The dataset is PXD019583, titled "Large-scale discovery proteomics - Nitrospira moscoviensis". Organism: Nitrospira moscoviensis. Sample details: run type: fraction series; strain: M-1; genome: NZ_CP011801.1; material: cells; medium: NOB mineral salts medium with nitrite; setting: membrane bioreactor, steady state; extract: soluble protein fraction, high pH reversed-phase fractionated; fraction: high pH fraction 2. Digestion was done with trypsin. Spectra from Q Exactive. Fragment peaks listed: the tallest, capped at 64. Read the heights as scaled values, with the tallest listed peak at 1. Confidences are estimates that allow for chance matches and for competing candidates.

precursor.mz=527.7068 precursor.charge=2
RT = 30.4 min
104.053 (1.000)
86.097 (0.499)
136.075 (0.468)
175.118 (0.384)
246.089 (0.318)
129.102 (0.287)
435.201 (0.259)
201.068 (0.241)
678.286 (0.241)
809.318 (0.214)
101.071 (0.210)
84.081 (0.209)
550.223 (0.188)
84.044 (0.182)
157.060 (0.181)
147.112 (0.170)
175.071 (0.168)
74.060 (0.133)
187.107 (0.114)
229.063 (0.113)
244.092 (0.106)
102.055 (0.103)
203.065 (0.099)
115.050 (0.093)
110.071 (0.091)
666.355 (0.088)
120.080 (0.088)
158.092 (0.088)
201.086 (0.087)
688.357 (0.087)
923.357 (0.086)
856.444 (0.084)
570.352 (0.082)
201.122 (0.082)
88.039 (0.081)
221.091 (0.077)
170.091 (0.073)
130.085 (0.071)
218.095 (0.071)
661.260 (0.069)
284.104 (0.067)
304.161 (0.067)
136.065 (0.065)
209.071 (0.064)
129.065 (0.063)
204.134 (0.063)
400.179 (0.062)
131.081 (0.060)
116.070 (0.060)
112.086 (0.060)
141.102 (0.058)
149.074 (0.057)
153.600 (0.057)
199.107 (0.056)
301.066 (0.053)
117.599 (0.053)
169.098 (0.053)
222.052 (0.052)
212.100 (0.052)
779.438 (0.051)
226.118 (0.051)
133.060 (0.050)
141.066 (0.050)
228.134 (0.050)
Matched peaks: y1 at 175.118; y2 at 304.161; y3 at 435.201; y4 at 550.223; y5 at 678.286; y6 at 809.318; y7 at 923.357; b2 at 246.089; y1-NH3 at 158.092; y5-NH3 at 661.260; b2-NH3 at 229.063; a2 at 218.095; Imm-E-H2O at 84.044; Imm-D at 88.039; Imm-Q at 101.071; Imm-E at 102.055; Imm-M at 104.053; Imm-R-NH3 at 112.086
Rank 1: MNMQDMER
Confidence in the match: 0.99
Molecular formula: C39H67N13O15S3 | Theoretical neutral mass: 1053.4042 Da | Precursor mass error: -4.9 ppm | Matched intensity: 43% | Protein match: Putative NADH-quinone oxidoreductase, subunit G (NITMOv2_0163, A0A0K2G6N0) | Protein positions: 819-826 | Observed mass: 1053.399 Da | Residues whose order the peaks leave open: none